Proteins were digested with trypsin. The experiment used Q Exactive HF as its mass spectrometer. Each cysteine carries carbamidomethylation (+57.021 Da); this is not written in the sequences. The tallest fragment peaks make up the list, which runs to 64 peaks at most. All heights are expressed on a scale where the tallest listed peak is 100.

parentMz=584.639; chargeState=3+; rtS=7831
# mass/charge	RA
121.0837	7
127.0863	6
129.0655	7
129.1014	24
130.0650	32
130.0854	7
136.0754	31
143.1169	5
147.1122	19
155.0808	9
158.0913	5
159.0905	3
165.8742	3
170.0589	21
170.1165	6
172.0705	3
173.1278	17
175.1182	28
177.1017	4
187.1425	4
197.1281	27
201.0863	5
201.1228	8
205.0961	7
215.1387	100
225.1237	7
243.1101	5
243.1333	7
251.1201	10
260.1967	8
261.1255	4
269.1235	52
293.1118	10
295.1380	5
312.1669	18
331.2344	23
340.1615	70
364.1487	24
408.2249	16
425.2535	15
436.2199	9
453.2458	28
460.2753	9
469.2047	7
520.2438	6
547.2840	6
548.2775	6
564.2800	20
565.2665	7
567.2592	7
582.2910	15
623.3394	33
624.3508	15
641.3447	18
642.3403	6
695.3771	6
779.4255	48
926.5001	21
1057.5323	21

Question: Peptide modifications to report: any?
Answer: No, none to report.

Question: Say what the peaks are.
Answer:
147.1122 y1+ +K
260.1967 y2+ +L
331.2344 y3+ +A
460.2753 y4+ +E
623.3394 y5+ +Y
779.4255 y7+ +GV
926.5001 y8+ +F
1057.5323 y9+ +M
243.1333 b2+ +EI
582.2910 b6+
695.3771 b7+ +I
129.1014 y1-H2O+
130.0854 y1-NH3+
225.1237 b2-H2O+
564.2800 b6-H2O+
565.2665 b6-NH3+
215.1387 a2+
127.0863 int(PG-CO)
155.0808 int(PG)
172.0705 int(GN)
177.1017 int(FG-CO)
201.0863 int(EA)
205.0961 int(FG)
243.1101 int(GNA)
269.1235 int(PGN)
293.1118 int(YE)
340.1615 int(PGNA)
364.1487 int(YEA)
453.2458 int(PGNAI)
136.0754 immonium Y

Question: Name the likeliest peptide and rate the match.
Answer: EIPGNAIMFGVYEALK
Confidence: high, 99%

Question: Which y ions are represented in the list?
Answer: y1, y2, y3, y4, y5, y7, y8 and y9.

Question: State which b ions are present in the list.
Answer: b2, b6 and b7.

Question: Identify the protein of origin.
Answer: Mitochondrial carnitine/acylcarnitine carrier-like protein (LOC100787304, C6TFK7), residues 181 to 196 (not unique: other genes encoding it, 1).

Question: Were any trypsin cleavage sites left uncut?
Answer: No, none.